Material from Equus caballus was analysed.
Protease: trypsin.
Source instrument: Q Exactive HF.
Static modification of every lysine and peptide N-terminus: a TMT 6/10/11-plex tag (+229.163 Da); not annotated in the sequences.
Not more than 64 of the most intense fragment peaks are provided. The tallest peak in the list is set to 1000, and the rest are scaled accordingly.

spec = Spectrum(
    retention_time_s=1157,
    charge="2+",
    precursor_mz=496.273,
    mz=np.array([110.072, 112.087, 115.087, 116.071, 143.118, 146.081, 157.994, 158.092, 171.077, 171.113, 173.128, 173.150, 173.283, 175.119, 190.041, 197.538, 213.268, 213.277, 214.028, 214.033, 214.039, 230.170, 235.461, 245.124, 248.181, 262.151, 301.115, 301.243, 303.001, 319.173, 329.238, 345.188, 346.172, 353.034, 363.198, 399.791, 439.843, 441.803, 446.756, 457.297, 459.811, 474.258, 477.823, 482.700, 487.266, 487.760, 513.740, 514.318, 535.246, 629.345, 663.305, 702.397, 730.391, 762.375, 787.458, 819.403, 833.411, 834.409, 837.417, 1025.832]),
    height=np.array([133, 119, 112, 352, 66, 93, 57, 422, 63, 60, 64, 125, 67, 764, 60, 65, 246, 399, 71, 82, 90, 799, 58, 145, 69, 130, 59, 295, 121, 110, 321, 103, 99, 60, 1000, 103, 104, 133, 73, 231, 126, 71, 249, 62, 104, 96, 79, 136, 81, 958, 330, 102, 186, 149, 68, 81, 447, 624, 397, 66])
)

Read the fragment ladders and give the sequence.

Since the precursor at m/z 496.273 has charge 2+, its neutral mass is 990.531 Da.

y ladder (C-terminus first), start = water + proton (19.018):
y1 175.119: +156.101 = R
y2 262.151: +87.032 = S
y3 363.198: +101.047 = T
y5 535.246: +172.048 = a gap (could be D + G, in either order)
y6 663.305: +128.059 = Q
MH+ minus the last y ion: 328.23 = V with the terminal +229.16

Reading from the N-terminal end, the b series starts at a proton (1.007):
b1 329.238: +328.231 = V with the terminal +229.16
b2 457.297: +128.059 = Q
b3 514.318: +57.021 = G
b4 629.345: +115.027 = D
b5 730.391: +101.046 = T
Interval from the last b ion to the full peptide (MH+ less H2O): 243.14 = a gap (could be R + S, in either order)

The spectrum matches VQGDTSR, whose calculated mass is 990.530 Da.

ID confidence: firm, 99%
What each peak is: Imm-R-NH3 at 112.087, y(1)-NH3 at 158.092, y(1) at 175.119, cleaved tag at 230.170, y(2)-NH3 at 245.124, y(2) at 262.151, int. QGD at 301.115, a(1) at 301.243, b(1) at 329.238, y(3)-H2O at 345.188, y(3)-NH3 at 346.172, y(3) at 363.198, b(2) at 457.297, p-H2O++ at 487.266, p-NH3++ at 487.760, b(3) at 514.318, y(5) at 535.246, b(4) at 629.345, y(6) at 663.305, a(5) at 702.397, b(5) at 730.391